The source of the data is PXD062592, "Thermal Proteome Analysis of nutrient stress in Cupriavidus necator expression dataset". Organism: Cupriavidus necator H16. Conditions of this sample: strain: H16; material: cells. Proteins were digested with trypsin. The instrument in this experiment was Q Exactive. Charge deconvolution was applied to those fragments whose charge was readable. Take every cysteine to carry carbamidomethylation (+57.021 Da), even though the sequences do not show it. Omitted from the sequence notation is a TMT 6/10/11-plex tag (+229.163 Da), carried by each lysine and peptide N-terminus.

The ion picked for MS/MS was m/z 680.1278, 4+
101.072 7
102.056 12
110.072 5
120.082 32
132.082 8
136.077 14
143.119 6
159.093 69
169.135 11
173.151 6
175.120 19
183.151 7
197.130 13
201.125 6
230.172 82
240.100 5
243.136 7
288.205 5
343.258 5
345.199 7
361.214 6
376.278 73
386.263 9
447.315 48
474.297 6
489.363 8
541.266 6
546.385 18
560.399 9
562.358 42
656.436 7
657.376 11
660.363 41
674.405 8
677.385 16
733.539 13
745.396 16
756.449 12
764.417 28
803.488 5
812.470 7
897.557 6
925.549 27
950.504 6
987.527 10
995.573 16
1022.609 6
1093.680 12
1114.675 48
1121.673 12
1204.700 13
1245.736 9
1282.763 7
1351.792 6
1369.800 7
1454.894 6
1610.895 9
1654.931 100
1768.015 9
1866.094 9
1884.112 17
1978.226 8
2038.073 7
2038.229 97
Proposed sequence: MLADPKPASLGDIWSDWK
Estimated confidence: 0.99
Mods: only the fixed ones
Elemental formula: C117[13C]12H200N25[15N]3O33S
Share of listed intensity explained: 47%
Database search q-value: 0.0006
From protein: Hypothetical lipoprotein (H16_B2304, Q0JYT8)
Protein positions: 46-63
Protein's organism: Cupriavidus necator
Ion assignments:
1654.93: b(12)
230.17: whole tag
376.28: y(1)
159.09: W immonium
1114.68: b(6)
562.36: y(2)
660.36: b(4)
764.42: y(4)
677.39: y(3)
1768.02: b(13)
1369.80: b(9)
1282.76: b(8)
541.27: PASLGD internal
1351.79: b(9)-H2O
950.50: y(5)
474.30: b(2)
361.21: b(1)